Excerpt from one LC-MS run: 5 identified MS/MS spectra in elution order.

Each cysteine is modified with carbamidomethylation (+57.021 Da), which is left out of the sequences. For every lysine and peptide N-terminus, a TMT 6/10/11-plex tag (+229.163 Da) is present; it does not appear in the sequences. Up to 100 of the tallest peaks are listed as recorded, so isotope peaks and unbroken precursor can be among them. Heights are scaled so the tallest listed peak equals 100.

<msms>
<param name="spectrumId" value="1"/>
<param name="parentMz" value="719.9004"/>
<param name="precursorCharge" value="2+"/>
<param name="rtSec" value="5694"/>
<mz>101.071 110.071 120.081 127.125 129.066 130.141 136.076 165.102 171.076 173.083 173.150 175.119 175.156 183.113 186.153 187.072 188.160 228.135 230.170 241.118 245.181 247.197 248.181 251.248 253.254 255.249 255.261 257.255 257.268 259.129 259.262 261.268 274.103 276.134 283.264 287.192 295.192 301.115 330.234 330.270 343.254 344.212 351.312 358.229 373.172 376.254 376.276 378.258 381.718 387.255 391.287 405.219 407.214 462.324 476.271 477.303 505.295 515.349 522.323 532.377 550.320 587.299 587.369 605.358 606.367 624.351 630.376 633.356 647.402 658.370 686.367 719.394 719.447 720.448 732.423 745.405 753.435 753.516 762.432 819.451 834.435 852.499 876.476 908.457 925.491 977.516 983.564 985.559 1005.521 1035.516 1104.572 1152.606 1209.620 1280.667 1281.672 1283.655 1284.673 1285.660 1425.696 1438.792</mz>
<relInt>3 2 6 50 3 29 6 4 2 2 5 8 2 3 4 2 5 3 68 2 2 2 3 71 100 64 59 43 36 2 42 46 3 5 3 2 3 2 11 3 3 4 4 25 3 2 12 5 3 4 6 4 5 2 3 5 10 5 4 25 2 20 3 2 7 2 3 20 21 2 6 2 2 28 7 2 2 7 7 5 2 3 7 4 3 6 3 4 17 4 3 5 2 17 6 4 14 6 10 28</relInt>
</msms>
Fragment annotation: imm F at 120.081 | reporter ion at 127.125 | reporter ion at 130.141 | tag ion at 230.170 | b1 at 287.192 | b2 at 344.212 | y1 at 376.276 | a3 at 387.255 | b5 at 587.299 | y3 at 606.367 | a6 at 658.370 | b6 at 686.367 | y4 at 753.435 | y5 at 852.499 | y9 at 1152.606 | parent at 1438.792
Suggested sequence: GGAGDVFTEK [0.90]

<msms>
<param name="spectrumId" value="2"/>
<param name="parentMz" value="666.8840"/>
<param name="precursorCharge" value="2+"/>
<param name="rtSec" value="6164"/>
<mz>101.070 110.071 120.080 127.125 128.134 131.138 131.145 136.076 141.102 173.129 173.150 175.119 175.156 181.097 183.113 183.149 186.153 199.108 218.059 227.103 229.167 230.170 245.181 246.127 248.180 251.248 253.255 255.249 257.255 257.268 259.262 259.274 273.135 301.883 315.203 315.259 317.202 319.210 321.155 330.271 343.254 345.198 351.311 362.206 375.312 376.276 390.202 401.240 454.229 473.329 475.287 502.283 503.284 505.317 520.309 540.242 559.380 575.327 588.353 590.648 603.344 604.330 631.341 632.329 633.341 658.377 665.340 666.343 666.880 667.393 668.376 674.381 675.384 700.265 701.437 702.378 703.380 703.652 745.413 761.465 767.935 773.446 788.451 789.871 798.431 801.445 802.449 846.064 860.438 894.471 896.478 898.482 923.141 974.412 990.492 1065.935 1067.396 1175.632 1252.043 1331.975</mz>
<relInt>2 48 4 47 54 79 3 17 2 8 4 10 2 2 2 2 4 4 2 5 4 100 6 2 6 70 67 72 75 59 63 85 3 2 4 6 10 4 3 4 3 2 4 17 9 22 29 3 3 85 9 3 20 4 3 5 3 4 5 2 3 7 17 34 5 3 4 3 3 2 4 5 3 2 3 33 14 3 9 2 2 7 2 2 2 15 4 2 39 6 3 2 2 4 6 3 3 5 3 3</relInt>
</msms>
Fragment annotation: reporter ion at 127.125 | reporter ion at 128.134 | reporter ion at 131.138 | reporter ion at 131.145 | tag ion at 230.170 | a1 at 362.206 | y1 at 376.276 | b1 at 390.202 | y2 at 473.329 | a2 at 475.287 | b2 at 503.284 | y3 at 588.353 | a3 at 604.330 | b3 at 632.329 | parent-NH3++ at 658.377 | parent++ at 666.880 | y4 at 701.437 | b4 at 745.413 | b5 at 860.438
Suggested sequence: CIELDPK [0.95]

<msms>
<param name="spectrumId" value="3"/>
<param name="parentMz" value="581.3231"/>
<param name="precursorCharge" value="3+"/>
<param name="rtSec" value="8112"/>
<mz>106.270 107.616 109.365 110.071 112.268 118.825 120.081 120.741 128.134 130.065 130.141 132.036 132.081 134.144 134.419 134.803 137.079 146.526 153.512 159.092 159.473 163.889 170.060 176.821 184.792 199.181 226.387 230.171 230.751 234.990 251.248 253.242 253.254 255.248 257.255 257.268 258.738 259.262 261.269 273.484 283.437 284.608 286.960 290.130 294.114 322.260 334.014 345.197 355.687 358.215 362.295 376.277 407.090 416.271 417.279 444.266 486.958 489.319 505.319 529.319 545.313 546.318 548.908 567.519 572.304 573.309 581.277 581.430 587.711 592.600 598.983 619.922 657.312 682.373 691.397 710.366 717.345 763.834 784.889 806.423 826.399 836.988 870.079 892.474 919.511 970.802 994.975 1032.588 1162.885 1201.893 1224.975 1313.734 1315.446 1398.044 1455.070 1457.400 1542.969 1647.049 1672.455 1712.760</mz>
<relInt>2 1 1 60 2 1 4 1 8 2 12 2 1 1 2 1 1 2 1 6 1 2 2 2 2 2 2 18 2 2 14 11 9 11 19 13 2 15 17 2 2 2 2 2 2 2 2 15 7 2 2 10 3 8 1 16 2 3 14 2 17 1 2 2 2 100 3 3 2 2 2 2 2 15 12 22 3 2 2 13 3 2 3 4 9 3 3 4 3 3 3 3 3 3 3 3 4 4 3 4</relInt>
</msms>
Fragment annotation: imm H at 110.071 | reporter ion at 128.134 | reporter ion at 130.141 | imm W at 159.092 | tag ion at 230.171 | b1 at 345.197 | b4++ at 355.687 | y1 at 376.277 | a2 at 416.271 | b2 at 444.266 | y2 at 505.319 | a3 at 545.313 | a3 M+1 at 546.318 | b3 at 573.309 | a4 at 682.373 | y3 at 691.397 | b4 at 710.366 | y4 at 806.423 | y5 at 919.511 | y6 at 1032.588
Suggested sequence: DVEHILDWEK [0.99]

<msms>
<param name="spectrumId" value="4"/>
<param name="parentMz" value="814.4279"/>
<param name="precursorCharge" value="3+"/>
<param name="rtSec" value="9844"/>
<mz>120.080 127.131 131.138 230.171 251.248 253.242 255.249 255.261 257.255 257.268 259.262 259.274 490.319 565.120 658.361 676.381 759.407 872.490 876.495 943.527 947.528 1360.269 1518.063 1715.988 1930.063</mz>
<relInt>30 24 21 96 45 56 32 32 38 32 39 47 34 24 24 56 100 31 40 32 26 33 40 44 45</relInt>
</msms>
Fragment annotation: imm F at 120.080 | reporter ion at 127.131 | reporter ion at 131.138 | tag ion at 230.171 | y2 at 490.319 | b4 at 658.361 | y4 at 676.381 | b5 at 759.407 | b6 at 872.490 | y6 at 876.495 | b7 at 943.527 | y7 at 947.528
Suggested sequence: GIEETLATDGMFASIGENK [0.90]

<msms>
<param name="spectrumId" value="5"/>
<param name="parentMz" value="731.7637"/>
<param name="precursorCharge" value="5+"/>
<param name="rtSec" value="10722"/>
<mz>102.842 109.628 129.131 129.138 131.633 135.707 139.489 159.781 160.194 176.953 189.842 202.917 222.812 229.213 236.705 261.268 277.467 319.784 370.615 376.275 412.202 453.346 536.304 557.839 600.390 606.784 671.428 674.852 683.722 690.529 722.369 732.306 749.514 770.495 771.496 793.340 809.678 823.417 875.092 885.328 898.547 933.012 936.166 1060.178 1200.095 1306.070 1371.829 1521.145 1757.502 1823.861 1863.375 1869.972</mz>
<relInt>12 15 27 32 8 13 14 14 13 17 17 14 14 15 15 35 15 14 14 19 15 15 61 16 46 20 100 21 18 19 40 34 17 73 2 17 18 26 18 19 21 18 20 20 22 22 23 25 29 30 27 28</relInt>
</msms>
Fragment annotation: reporter ion at 129.131 | reporter ion at 129.138 | y1 at 376.275 | y2 at 536.304 | b4 at 600.390 | b5 at 671.428 | y4 at 722.369 | b6 at 770.495 | b6 M+1 at 771.496 | y5 at 823.417 | b7 at 898.547
Suggested sequence: GILSAVQNSMDDLTQDQTVQETDITGECK [0.90]

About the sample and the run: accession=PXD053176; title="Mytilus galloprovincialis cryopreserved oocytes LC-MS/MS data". This sample is of Mytilus galloprovincialis origin. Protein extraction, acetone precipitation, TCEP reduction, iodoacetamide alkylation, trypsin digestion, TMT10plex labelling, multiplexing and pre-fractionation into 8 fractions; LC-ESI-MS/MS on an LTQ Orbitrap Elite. Experimental condition: material: oocytes; multiplexed conditions: seawater control, DMSO 1.5 M, ethylene glycol 1.5 M, each cryoprotectant with flash freezing or monitored slow freezing; fraction: 4. The protease used was trypsin. Tandem mass spectra were obtained on LTQ Orbitrap Elite.